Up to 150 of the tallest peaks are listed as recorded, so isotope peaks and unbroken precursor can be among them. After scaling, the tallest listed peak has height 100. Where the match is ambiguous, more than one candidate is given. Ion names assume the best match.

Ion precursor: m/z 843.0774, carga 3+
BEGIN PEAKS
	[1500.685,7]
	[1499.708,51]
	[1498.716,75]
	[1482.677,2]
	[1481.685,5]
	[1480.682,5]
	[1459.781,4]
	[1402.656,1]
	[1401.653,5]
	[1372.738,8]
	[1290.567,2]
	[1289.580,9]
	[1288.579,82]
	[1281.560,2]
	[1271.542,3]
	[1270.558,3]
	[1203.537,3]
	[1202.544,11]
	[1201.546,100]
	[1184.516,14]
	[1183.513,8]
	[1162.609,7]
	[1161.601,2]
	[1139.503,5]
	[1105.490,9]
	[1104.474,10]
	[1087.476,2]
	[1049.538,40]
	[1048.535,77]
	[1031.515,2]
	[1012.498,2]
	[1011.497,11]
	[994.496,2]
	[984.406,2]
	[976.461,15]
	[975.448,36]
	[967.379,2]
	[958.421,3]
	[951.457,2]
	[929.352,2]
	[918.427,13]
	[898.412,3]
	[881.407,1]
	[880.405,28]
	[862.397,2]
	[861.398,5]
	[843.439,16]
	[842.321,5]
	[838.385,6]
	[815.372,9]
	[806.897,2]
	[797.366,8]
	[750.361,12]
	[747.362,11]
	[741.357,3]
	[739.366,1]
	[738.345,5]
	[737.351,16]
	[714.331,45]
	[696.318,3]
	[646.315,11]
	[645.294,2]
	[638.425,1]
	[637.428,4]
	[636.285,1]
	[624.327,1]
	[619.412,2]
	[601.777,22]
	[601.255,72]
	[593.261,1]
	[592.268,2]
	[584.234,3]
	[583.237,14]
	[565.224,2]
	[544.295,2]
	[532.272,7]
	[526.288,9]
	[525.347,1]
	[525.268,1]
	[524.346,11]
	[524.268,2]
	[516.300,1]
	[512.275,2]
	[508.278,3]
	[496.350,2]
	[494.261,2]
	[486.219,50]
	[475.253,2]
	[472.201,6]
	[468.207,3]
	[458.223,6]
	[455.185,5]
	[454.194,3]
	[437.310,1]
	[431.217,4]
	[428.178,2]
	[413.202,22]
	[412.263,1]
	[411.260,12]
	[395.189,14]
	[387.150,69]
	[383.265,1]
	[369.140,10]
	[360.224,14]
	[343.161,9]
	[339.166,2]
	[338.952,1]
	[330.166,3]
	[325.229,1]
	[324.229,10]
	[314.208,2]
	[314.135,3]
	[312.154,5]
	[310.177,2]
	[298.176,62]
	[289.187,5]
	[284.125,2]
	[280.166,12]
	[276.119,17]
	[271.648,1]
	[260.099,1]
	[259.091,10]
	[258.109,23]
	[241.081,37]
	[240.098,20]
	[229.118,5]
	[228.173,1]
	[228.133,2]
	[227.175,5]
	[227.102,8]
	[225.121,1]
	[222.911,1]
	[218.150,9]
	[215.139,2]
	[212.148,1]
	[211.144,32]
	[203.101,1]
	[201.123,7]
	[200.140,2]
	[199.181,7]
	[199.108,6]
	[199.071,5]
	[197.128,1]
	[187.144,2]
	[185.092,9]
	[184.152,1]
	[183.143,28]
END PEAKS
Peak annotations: 185.092 internal SP | 187.144 internal LT-CO | 197.128 internal LT-H2O | 199.108 internal PE-CO | 200.140 y(2)-H2O | 201.123 y(2)-NH3 | 203.101 internal TT | 211.144 internal IP | 212.148 internal IP isotope | 215.139 internal LT | 218.150 y(2) | 227.102 internal PE | 228.133 internal QV | 229.118 internal DL | 240.098 internal EQ-H2O | 241.081 b(2)-H2O | 258.109 internal EQ | 259.091 b(2) | 280.166 internal PIS-H2O | 284.125 internal PEG | 289.187 y(3) | 298.176 internal PIS | 312.154 internal DLT-H2O | 314.135 internal SPE | 324.229 internal IPI | 325.229 internal IPI isotope | 330.166 internal DLT | 343.161 internal QVD | 360.224 y(4) | 369.140 b(3)-H2O | 387.150 b(3) | 431.217 internal DLTT | 455.185 internal PEGGN | 458.223 y(5)-NH3 | 468.207 b(4)-H2O | 472.201 internal EQVD | 475.253 y(5) | 486.219 b(4) | 524.268 internal PISPE | 525.268 internal PISPE isotope | 532.272 y(6) | 583.237 b(5)-H2O | 592.268 y(13)-H2O++ | 636.285 y(14)-NH3++ | 646.315 y(7) | 696.318 b(6)-H2O | 714.331 b(6) | 747.362 y(8) | 797.366 b(7)-H2O | 815.372 b(7) | 861.398 y(9) | 862.397 y(9) isotope | 898.412 b(8)-H2O | 918.427 y(10) | 958.421 y(11)-NH3 | 975.448 y(11) | 1011.497 b(9)-H2O | 1012.498 b(9)-H2O isotope | 1184.516 y(13)-NH3 | 1201.546 y(13) | 1202.544 y(13) isotope | 1203.537 y(13) 2nd isotope | 1270.558 y(14)-H2O | 1271.542 y(14)-NH3 | 1288.579 y(14) | 1289.580 y(14) isotope | 1401.653 y(15) | 1402.656 y(15) isotope | 1481.685 y(16)-NH3 | 1482.677 y(16)-NH3 isotope | 1498.716 y(16) | 1499.708 y(16) isotope
Candidates, best first:
#1 (+42.01)-SEQVDLTTIPISPEGGNTNGDAAAK: secure, 99%
Mass error: +0.7 ppm
Intensity explained: 63%
Source protein: Uncharacterized protein (SMACR_04973, A0A8S8ZAG3)
Taxon: Sordaria macrospora
Neutral mass: 2526.210 Da
Residues the ladder does not order: S1-E2, D5-L6, T8-I9, P13-E14, A24-K25
Likely interfering peptide: IISPLLPITPNTDYK, charge 2, m/z 842.98; its peaks: 227.175 b(2) | 310.177 y(2) | 314.208 b(3) | 411.260 b(4) | 524.346 b(5) | 637.428 b(6) | 1048.535 y(9)

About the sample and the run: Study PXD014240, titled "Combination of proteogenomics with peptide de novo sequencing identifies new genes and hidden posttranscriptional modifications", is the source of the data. Species sampled: Sordaria macrospora. The sample: strain: R19027 (wild type); genotype: wild type; genome: PRJNA391581; material: mycelium; time: 7 days; medium: BMM liquid medium; method: trypsin digestion, pH 8. enzyme=trypsin.